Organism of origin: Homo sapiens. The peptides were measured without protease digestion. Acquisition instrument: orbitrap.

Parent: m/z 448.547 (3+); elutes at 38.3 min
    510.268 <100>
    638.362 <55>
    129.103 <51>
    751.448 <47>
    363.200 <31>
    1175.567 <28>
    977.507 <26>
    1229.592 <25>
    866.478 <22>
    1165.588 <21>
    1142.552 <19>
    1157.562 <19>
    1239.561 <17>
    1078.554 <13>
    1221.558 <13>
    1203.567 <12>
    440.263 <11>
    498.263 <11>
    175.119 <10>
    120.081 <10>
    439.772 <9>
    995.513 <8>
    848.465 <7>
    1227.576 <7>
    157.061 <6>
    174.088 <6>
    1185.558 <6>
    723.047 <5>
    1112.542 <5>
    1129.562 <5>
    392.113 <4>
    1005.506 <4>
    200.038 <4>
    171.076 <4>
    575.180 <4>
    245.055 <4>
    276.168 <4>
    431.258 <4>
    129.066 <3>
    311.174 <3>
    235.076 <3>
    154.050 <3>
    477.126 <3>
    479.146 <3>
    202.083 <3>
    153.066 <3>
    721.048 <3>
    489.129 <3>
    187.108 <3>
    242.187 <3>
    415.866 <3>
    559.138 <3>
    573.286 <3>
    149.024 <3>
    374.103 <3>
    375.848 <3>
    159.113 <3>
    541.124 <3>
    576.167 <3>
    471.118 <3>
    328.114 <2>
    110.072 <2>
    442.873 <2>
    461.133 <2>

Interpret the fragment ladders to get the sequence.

Precursor m/z 448.547 at 3+ works out to 1342.619 Da neutral mass.

y-ion series, C-terminus onward, starting at 19.018 (water plus a proton):
y1 175.119: +156.101 = R
y2 276.168: +101.049 = T
y3 363.200: +87.032 = S
y4 510.268: +147.068 = F
y5 638.362: +128.094 = K
y6 751.448: +113.086 = L/I
y7 866.478: +115.030 = D
y8 995.513: +129.035 = E
y9 1142.552: +147.039 = M(+15.99)
y10 1229.592: +87.040 = S
Going from the last y ion to the whole peptide (MH+): 114.03 = N

The peptide that matches is NSM[Oxidation]EDIKFSTR, with a calculated mass of 1342.619 Da. Caveat: nothing in these steps tells L from I.

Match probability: 99%
Peak annotations:
| m/z | ion |
|---|---|
| 175.12 | y1 +R |
| 276.17 | y2 +T |
| 363.20 | y3 +S |
| 510.27 | y4 +F |
| 638.36 | y5 +K |
| 751.45 | y6 +I |
| 866.48 | y7 +D |
| 995.51 | y8 +E |
| 498.26 | y8++ |
| 1142.55 | y9 +M[Oxidation] |
| 1229.59 | y10 +S |
| 202.08 | b2 +NS |
| 311.17 | y5-NH3++ |
| 848.47 | y7-H2O |
| 977.51 | y8-H2O |
| 1078.55 | y9-CH4SO |
| 1165.59 | y10-CH4SO |
| 461.13 | b4-NH3 |
| 575.18 | b5-H2O |
| 576.17 | b5-NH3 |
| 174.09 | a2 |
| 442.87 | p-NH3+++ |
| 235.08 | int. SM[Oxidation] |
| 242.19 | int. IK |
| 374.10 | int. M[Oxidation]ED-H2O |
| 392.11 | int. M[Oxidation]ED |
| 479.15 | int. SM[Oxidation]ED |
| 120.08 | immonium F |